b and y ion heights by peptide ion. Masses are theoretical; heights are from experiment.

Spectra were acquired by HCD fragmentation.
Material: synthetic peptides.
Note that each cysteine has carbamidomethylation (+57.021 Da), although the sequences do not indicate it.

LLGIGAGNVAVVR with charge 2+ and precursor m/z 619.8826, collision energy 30
175.1190   6 = y1, 227.1754   35 = b2, 274.1874   6 = y2, 284.1969   60 = b3, 373.2558   4 = y3
397.2809   4 = b4, 421.7458   2 = y9++, 444.2929   13 = y4, 454.3024   1 = b5, 478.2878   6 = y10++
506.7986   4 = y11++, 543.3613   5 = y5, 563.3406   4 = y12++, 657.4042   6 = y6, 714.4257   28 = y7
785.4628   16 = y8, 842.4843   100 = y9, 955.5684   6 = y10, 1012.5898   45 = y11, 1125.6738   1 = y12

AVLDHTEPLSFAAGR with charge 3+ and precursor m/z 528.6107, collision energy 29
171.1128   23 = b2, 175.1190   5 = y1, 232.1404   8 = y2, 261.1452   8 = y5++, 284.1969   1 = b3
303.1775   34 = y3, 304.6612   4 = y6++, 374.2146   67 = y4, 383.6901   4 = b7++, 409.7296   12 = y8++
432.2165   24 = b8++, 488.7585   3 = b9++, 521.2831   44 = y5, 532.2745   6 = b10++, 536.2827   4 = b5
593.3042   7 = y11++, 608.3151   100 = y6, 637.3304   5 = b6, 650.8177   3 = y12++, 707.3597   22 = y13++
721.3992   8 = y7, 756.8939   2 = y14++, 766.3730   38 = b7, 818.4519   13 = y8, 863.4258   7 = b8
947.4945   3 = y9, 976.5098   9 = b9, 1048.5422   4 = y10, 1063.5419   5 = b10

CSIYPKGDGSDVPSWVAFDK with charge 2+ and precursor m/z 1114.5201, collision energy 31
147.1128   16 = y1, 248.0699   37 = b2, 262.1397   29 = y2, 361.1540   100 = b3, 409.2082   38 = y3
480.2453   72 = y4, 524.2173   21 = b4, 579.3137   28 = y5, 732.3272   3 = b14++, 765.3930   4 = y6
804.3887   12 = y15++, 806.3865   3 = b7, 825.3669   3 = b15++, 852.4250   3 = y7, 852.9150   63 = y16++
921.4135   13 = b8, 934.4467   29 = y17++, 949.4778   79 = y8, 1048.5463   26 = y9, 1180.4939   18 = b11
1279.5624   28 = b12, 1307.6266   13 = y12, 1422.6536   3 = y13, 1479.6750   15 = y14, 1704.8228   18 = y16

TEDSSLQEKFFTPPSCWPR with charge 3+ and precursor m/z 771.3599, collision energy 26
175.1190   2 = y1, 231.0975   18 = b2, 272.1717   2 = y2, 346.1245   8 = b3, 401.6869   7 = y6++
433.1565   2 = b4, 450.2133   100 = y7++, 500.7371   6 = y8++, 509.7380   1 = b9++, 583.2722   5 = b10++
633.2726   1 = b6, 647.8055   2 = y10++, 656.8064   2 = b11++, 705.3137   2 = y5, 707.3303   5 = b12++
761.3312   2 = b7, 802.3665   30 = y6, 840.4036   3 = y13++, 890.3738   2 = b8, 896.9456   4 = y14++
899.4193   71 = y7, 940.4616   2 = y15++, 983.9777   10 = y16++, 1000.4669   16 = y8, 1018.4688   5 = b9
1041.4911   34 = y17++, 1147.5353   3 = y9, 1165.5371   8 = b10, 1294.6038   3 = y10, 1312.6056   7 = b11
1413.6532   13 = b12

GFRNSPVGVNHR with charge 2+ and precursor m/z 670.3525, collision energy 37
175.1190   100 = y1, 205.0972   13 = b2, 312.1779   16 = y2, 361.1983   25 = b3, 582.3107   28 = y5
583.2967   18 = b11++, 681.3791   13 = y6, 778.4318   60 = y7, 865.4639   32 = y8, 979.5068   31 = y9
1028.5272   29 = b10, 1165.5861   20 = b11

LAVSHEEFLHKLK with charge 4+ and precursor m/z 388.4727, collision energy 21
147.1128   2 = y1, 185.1284   9 = b2, 260.1969   2 = y2, 263.1790   2 = y4++, 388.2918   5 = y3
388.5330   2 = b10+++, 393.2552   2 = y6++, 394.2206   7 = y9+++, 423.2313   17 = y10+++, 456.2541   50 = y11+++
457.7766   2 = y7++, 479.9331   100 = y12+++, 522.2979   3 = y8++, 525.3508   5 = y4, 590.8273   9 = y9++
634.3433   36 = y10++, 646.3433   2 = b11++, 683.8775   2 = y11++

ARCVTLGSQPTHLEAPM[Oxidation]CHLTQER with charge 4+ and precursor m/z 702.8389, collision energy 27
175.1190   1 = y1, 533.2678   3 = y4, 546.5889   2 = y13+++, 594.2684   2 = y9++, 612.6224   4 = y15+++
629.7870   2 = y10++, 646.3519   2 = y5, 654.8275   1 = b12++, 694.3083   3 = y11++, 701.3763   1 = b6
703.3264   100 = y18+++, 750.8503   2 = y12++, 775.8908   1 = b14++, 783.4108   1 = y6, 811.4094   2 = b15++
819.3798   2 = y13++, 845.4298   1 = b8, 918.4300   4 = y15++, 973.4884   4 = b9

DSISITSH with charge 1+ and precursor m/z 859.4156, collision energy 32
156.0768   100 = y1, 203.0663   10 = b2, 243.1088   86 = y2, 316.1503   22 = b3, 344.1565   89 = y3
403.1823   41 = b4, 457.2405   19 = y4, 544.2725   39 = y5, 657.3566   10 = y6